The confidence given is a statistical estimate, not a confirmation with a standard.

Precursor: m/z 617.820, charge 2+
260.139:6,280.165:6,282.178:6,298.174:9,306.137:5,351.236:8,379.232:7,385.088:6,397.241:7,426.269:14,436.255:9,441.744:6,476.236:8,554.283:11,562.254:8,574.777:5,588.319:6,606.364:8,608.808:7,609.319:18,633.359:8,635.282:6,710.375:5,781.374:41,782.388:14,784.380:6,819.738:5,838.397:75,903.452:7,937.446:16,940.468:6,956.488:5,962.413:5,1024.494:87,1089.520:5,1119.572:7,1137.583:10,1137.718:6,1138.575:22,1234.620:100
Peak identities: y7 at 781.374; y8 at 838.397; y9 at 937.446; y10 at 1024.494; y11 at 1137.583; b3 at 298.174; b4 at 397.241; y11-H2O at 1119.572; b3-H2O at 280.165; b4-H2O at 379.232; b5-H2O at 436.255; p-H2O²⁺ at 608.808
Peptide call: PLSVGPMAGFMK (fairly high)
Elemental formula: C56H91N13O14S2
Measured neutral mass: 1233.625 Da

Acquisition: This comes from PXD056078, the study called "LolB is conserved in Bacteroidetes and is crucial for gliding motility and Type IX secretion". Sample source (organism): Flavobacterium johnsoniae. enzyme=trypsin. Note that the instrument was timsTOF Pro.